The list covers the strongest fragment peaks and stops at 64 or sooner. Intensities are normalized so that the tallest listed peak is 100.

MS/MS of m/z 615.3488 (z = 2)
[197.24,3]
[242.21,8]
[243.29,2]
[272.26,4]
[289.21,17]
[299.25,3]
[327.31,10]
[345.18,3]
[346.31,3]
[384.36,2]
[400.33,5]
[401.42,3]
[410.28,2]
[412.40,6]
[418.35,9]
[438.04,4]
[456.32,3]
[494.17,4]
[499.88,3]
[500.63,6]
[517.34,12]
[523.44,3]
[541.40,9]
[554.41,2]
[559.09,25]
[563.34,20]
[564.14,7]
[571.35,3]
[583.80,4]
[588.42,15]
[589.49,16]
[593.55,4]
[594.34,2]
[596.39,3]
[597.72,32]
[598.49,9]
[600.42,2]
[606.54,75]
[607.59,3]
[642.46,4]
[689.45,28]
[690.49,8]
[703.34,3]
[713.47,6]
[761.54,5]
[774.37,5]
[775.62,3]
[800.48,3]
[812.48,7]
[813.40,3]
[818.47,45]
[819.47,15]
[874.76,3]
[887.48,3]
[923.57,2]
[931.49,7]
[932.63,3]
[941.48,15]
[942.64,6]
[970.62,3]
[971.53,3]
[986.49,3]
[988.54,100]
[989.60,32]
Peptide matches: {"LKGIETAVENR": "99%"}
Modifications: none
Matched intensity: 73%
Precursor neutral mass: 1228.683 Da
Identified fragments:
[197.24,3] "?"
[242.21,8] "b2+"
[243.29,2] "?"
[272.26,4] "y2-NH3+"
[289.21,17] "y2+"
[299.25,3] "b3+"
[327.31,10] "?"
[345.18,3] "?"
[346.31,3] "?"
[384.36,2] "a4+"
[400.33,5] "y3-H2O+"
[401.42,3] "?"
[410.28,2] "?"
[412.40,6] "b4+"
[418.35,9] "y3+"
[438.04,4] "?"
[456.32,3] "?"
[494.17,4] "?"
[499.88,3] "?"
[500.63,6] "?"
[517.34,12] "y4+"
[523.44,3] "b5-H2O+"
[541.40,9] "b5+"
[554.41,2] "?"
[559.09,25] "y10++"
[563.34,20] "?"
[564.14,7] "?"
[571.35,3] "y5-NH3+"
[583.80,4] "?"
[588.42,15] "y5+"
[589.49,16] "?"
[593.55,4] "?"
[594.34,2] "?"
[596.39,3] "?"
[597.72,32] "?"
[598.49,9] "?"
[600.42,2] "?"
[606.54,75] "prec-H2O++"
[607.59,3] "?"
[642.46,4] "b6+"
[689.45,28] "y6+"
[690.49,8] "y6+ iso1"
[703.34,3] "?"
[713.47,6] "b7+"
[761.54,5] "?"
[774.37,5] "?"
[775.62,3] "?"
[800.48,3] "y7-H2O+"
[812.48,7] "b8+"
[813.40,3] "b8+ iso1"
[818.47,45] "y7+"
[819.47,15] "y7+ iso1"
[874.76,3] "?"
[887.48,3] "?"
[923.57,2] "b9-H2O+"
[931.49,7] "y8+"
[932.63,3] "y8+ iso1"
[941.48,15] "b9+"
[942.64,6] "b9+ iso1"
[970.62,3] "y9-H2O+"
[971.53,3] "?"
[986.49,3] "?"
[988.54,100] "y9+"
[989.60,32] "y9+ iso1"

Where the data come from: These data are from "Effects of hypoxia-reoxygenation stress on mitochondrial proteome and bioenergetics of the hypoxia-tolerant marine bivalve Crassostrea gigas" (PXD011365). This one is from Magallana gigas. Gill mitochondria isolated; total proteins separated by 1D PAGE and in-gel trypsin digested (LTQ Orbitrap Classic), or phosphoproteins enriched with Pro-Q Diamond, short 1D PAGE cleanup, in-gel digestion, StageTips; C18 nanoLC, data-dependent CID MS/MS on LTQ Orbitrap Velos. The sample: material: gill mitochondria. The protease here was trypsin. Note that fragmentation was by CID. Fragments were measured at unit resolution, so match them within 0.5 m/z.